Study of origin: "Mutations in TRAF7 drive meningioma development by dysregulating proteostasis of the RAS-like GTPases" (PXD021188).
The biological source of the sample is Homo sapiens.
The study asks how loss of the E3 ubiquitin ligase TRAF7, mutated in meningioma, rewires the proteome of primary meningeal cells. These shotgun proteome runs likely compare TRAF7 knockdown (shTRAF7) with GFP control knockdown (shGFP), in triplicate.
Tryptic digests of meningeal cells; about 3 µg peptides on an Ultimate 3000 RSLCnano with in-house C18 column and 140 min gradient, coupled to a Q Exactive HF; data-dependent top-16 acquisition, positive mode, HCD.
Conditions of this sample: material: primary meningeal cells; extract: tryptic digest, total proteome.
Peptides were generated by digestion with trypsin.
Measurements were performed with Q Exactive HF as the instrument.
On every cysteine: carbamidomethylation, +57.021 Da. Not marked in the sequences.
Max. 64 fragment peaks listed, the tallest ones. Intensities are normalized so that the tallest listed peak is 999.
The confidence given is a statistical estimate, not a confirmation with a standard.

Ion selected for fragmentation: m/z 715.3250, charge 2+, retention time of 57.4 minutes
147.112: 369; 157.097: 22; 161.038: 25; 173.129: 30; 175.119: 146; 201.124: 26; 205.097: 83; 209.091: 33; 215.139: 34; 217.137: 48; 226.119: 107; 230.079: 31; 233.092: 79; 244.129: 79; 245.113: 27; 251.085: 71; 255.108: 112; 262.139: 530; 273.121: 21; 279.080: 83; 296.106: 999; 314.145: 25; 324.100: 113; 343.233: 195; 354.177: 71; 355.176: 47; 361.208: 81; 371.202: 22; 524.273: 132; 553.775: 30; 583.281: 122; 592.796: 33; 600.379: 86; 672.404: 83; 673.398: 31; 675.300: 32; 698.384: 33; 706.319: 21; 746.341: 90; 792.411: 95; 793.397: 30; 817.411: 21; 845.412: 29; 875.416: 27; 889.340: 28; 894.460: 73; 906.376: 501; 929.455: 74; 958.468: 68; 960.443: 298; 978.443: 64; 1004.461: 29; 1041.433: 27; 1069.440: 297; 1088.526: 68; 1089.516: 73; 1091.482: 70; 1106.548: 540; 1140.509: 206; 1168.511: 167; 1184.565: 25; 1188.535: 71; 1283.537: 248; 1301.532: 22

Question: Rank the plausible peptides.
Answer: CYPDRVDYVDK
Assignment confidence: confident
Alternatives: nothing close

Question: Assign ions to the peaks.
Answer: 147.11 y_1; 262.14 y_2; 361.21 y_3; 524.27 y_4; 894.46 y_7; 1106.55 y_9; 553.78 y_9²⁺; 324.10 b_2; 906.38 b_7; 1069.44 b_8; 1168.51 b_9; 1283.54 b_10; 244.13 y_2-H2O; 245.11 y_2-NH3; 1088.53 y_9-H2O; 1089.52 y_9-NH3; 889.34 b_7-NH3; 296.11 a_2; 1140.51 a_9; 706.32 p-H2O²⁺; 371.20 DRV internal; 583.28 PDRVD internal; 746.34 PDRVDY internal

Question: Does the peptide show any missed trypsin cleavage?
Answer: The missed-cleavage count is 1, with no cut after R5.

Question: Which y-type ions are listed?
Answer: y1, y2, y3, y4, y7 and y9.

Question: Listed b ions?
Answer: b2, b7, b8, b9 and b10.